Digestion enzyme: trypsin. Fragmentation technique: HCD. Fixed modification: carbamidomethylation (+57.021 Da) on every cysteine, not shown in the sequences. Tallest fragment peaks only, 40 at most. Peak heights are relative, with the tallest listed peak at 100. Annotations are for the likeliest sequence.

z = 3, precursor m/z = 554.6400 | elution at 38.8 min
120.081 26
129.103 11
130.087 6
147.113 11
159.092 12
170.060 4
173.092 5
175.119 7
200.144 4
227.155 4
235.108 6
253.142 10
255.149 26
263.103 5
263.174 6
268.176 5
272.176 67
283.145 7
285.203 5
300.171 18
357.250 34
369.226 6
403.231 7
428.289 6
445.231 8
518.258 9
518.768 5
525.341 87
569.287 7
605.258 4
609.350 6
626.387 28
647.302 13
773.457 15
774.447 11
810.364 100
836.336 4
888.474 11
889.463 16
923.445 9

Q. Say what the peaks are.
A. 120.08 imm F; 129.10 y1-H2O+; 130.09 y1-NH3+; 147.11 y1+; 235.11 internal SF; 263.10 internal FN[+0.9840]; 263.17 y5++; 268.18 b2-NH3+; 285.20 b2+; 357.25 y3+; 428.29 y4+; 445.23 b8++; 518.77 b9++; 525.34 y5+; 569.29 b10++; 605.26 internal PTGSFN[+0.9840]; 609.35 b6-H2O+; 626.39 y6+; 773.46 y7+; 888.47 y8+; 889.46 b8+

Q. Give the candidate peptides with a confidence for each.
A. KRPTGSFN[+0.9840]FTPAPLK
Certainty: near certain

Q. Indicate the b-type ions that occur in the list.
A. b2, b8, b9 and b10.

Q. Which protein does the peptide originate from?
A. CNK3/IPCEF1 fusion protein (CNK3/IPCEF1, G9CGD6), residues 291 to 305; number of other genes with the same peptide: 1.

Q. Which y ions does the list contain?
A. y1, y3, y4, y5, y6, y7 and y8.

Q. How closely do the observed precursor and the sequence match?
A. The calculated m/z comes out at 554.6385, for an error of +2.7 ppm.